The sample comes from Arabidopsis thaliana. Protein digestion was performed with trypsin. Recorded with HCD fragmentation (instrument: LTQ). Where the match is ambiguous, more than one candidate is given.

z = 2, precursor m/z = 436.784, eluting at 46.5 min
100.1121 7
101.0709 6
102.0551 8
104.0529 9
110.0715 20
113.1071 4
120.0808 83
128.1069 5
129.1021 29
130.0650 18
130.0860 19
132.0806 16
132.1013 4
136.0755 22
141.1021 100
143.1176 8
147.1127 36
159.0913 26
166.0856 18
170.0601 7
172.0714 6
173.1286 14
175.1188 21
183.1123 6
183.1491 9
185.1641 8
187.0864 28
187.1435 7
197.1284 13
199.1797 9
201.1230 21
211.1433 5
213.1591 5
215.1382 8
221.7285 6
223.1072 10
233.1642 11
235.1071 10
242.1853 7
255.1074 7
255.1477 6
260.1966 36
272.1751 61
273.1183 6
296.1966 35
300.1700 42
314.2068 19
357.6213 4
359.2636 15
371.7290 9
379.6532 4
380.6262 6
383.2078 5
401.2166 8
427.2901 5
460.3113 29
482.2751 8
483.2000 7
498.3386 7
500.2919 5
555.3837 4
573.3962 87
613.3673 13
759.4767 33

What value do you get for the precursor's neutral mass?
871.553 Da, which is the difference m/z − 1.00728 multiplied by 2.

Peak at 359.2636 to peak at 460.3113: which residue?
The gap comes to 101.0477. The residue that fits is threonine (T), residue mass 101.0477.

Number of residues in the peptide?
A total of 7 residues.

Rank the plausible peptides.
LWITVLK
Certainty: 99%

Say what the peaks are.
129.1021,y1-H2O
130.0860,y1-NH3
147.1127,y1
159.0913,imm W
242.1853,y2-H2O
260.1966,y2
272.1751,a2
296.1966,internal ITV-H2O
300.1700,b2
314.2068,internal ITV
359.2636,y3
371.7290,y6-NH3++
383.2078,internal WIT-H2O
401.2166,internal WIT
427.2901,internal ITVL
460.3113,y4
555.3837,y5-H2O
573.3962,y5
613.3673,b5
759.4767,y6

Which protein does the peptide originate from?
SLH domain-containing protein (AN1_LOCUS23128, A0A654G3J9), residues 881 to 887 (shared; other genes: 5).

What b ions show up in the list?
b2 and b5.

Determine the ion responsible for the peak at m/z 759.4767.
At m/z 759.4767: y6, corresponding to the last 6 residues (WITVLK), charge 1+.